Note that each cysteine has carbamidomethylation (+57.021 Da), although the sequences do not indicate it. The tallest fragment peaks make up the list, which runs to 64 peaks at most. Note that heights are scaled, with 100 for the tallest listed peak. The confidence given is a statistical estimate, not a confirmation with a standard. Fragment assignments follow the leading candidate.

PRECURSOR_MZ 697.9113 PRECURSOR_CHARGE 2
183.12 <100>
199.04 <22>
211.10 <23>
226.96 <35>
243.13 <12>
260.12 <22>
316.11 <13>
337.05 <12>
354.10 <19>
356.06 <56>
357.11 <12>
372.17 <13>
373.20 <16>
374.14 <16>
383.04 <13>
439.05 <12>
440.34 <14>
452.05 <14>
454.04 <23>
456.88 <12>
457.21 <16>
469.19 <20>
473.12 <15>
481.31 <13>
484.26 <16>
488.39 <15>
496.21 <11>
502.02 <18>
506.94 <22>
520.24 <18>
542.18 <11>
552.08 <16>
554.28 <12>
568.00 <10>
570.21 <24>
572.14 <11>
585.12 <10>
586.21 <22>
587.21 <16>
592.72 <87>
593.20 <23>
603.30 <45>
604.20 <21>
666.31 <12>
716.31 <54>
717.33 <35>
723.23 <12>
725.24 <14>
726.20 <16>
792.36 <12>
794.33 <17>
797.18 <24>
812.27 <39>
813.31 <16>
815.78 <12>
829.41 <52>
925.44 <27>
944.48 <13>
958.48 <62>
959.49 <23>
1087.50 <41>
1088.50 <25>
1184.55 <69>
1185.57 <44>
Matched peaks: {"y2 +LK": 260.12, "y3 +I": 373.20, "y5 +TE": 603.30, "y6 +L": 716.31, "y7 +I": 829.41, "y8 +E": 958.48, "y9 +E": 1087.50, "y10 +P": 1184.55, "y10(2+)": 592.72, "b2 +PL": 211.10, "b7": 792.36, "y5-17": 586.21, "a2": 183.12, "y5 isotope": 604.20, "y8 isotope": 959.49, "y9 isotope": 1088.50, "y10 isotope": 1185.57}
Matches:
* PLPEEILTEILK, almost certain
Modifications: none; Bond coverage: 8 of 11; Source protein: D-3-phosphoglycerate dehydrogenase (Tery_4196, Q10X24); Organism: Trichodesmium erythraeum; Measured neutral mass: 1393.808 Da; Specificity: one end was not made by the enzyme; Residues the ladder does not order: P1-L2, T8-E9, L11-K12

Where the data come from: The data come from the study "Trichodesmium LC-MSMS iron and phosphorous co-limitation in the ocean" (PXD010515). Species of origin: Trichodesmium erythraeum IMS101. Conditions of this sample: strain: IMS101. Digested with trypsin. The instrument in this experiment was Orbitrap Fusion. Fragment tolerance: 0.5 m/z.